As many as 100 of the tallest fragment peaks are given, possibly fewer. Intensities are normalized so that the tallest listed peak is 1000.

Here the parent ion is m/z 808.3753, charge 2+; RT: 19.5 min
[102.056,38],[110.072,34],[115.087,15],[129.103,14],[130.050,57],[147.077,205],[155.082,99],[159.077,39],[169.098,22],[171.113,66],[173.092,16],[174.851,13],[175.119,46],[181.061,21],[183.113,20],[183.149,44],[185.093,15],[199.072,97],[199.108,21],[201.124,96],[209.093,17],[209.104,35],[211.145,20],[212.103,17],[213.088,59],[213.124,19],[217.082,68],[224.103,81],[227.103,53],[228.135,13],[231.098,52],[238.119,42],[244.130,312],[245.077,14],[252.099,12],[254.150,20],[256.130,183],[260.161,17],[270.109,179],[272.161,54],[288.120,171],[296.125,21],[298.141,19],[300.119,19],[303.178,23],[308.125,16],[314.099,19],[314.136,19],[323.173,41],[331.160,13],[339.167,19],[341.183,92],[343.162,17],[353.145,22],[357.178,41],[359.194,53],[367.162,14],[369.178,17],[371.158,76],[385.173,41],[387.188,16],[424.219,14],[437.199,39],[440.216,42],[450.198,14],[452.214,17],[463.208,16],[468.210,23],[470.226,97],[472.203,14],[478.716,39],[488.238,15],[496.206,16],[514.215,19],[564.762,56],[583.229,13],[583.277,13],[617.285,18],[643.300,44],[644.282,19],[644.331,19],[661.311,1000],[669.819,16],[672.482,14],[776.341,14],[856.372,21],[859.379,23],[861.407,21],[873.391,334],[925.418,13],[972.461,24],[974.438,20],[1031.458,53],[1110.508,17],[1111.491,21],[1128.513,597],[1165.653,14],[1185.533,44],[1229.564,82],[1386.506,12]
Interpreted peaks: 175.119 (y1) | 303.178 (y3) | 463.208 (y4) | 661.311 (y6) | 776.341 (y7) | 873.391 (y8) | 437.199 (y8²⁺) | 974.438 (y9) | 1031.458 (y10) | 1128.513 (y11) | 564.762 (y11²⁺) | 1229.564 (y12) | 217.082 (b2) | 288.120 (b3) | 387.188 (b4) | 488.238 (b5) | 643.300 (y6-H2O) | 644.282 (y6-NH3) | 856.372 (y8-NH3) | 478.716 (y9-H2O²⁺) | 1110.508 (y11-H2O) | 1111.491 (y11-NH3) | 199.072 (b2-H2O) | 270.109 (b3-H2O) | 369.178 (b4-H2O) | 470.226 (b5-H2O) | 102.056 (a1) | 359.194 (a4) | 155.082 (internal PG) | 159.077 (internal SA) | 171.113 (internal AV) | 183.113 (internal VT-H2O) | 185.093 (internal PD-CO) | 199.108 (internal TP) | 201.124 (internal VT) | 213.088 (internal PD) | 238.119 (internal TPG-H2O) | 254.150 (internal AVT-H2O) | 256.130 (internal TPG) | 272.161 (internal AVT) | 296.125 (internal TPD-H2O) | 314.136 (internal TPD) | 357.178 (internal TPGT) | 371.158 (internal GTPD) | 468.210 (internal PGTPD)
Possible peptides:
1) ESAVTPGTPDPTC[Carbamidomethyl]AGR [99%]
Calculated monoisotopic mass: 1614.7308 Da; Error: +3.3 ppm; Share of listed intensity explained: 69%; From protein: Tumor necrosis factor receptor superfamily member 13B (TNFRSF13B, O14836); Residues: 243-258; Organism: Homo sapiens; Measured neutral mass: 1614.736 Da; Residues whose order the peaks leave open: E1-S2, P11-T12, A14-G15

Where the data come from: The sample is from Homo sapiens. Sample details: strain: EBV-transformed B-lymphoblastoid cell line; material: cells; medium: RPMI with 10% fetal calf serum; extract: HLA-DQ bound peptides, anti-DQ affinity purification and acid elution; method: nano-LC C18, Q Exactive data-dependent acquisition, positive mode. Fragmentation by HCD.